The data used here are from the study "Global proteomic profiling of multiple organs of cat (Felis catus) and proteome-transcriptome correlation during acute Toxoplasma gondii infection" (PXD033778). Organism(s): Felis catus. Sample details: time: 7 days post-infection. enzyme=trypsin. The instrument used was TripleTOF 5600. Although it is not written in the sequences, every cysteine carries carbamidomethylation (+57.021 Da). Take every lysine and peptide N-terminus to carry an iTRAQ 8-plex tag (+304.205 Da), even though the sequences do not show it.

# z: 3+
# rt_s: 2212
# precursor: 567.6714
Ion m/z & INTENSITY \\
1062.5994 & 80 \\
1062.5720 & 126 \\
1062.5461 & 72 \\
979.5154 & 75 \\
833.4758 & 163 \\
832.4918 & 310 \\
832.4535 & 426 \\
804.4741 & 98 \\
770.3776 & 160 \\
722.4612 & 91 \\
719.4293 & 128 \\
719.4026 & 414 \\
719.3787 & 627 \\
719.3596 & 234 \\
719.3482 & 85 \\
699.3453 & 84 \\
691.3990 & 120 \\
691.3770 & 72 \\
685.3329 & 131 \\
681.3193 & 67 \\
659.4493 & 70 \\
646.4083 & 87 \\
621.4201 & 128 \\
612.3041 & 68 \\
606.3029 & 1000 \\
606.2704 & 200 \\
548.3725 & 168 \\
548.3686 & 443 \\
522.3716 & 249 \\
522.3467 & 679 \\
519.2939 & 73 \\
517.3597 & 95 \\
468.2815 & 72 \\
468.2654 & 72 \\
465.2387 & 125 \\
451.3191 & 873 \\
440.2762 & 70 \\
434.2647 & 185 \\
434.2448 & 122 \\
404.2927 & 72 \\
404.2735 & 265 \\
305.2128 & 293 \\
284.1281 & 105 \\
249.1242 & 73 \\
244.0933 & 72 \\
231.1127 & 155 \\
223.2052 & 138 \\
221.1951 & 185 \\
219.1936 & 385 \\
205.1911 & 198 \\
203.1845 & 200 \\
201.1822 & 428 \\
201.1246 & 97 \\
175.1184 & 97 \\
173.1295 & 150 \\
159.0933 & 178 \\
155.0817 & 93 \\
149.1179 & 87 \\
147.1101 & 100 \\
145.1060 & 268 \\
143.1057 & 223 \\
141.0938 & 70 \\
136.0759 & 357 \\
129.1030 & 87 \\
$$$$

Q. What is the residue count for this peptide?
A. Length: 10 residues.

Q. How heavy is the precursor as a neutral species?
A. First m/z − 1.00728, then × 3: 1699.992 Da.

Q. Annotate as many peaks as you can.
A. 451.3191 is y1 +K; 522.3467 is y2 +A; 621.4201 is y3 +V; 722.4612 is y4 +T; 434.2448 is b1 +E; 606.3029 is b3 +GD; 719.3787 is b4 +L; 832.4535 is b5 +L; 979.5154 is b6 +F; 1062.5720 is b7-H2O; 804.4741 is a5

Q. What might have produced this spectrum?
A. EGDLLFTVAK
Estimated confidence: 99%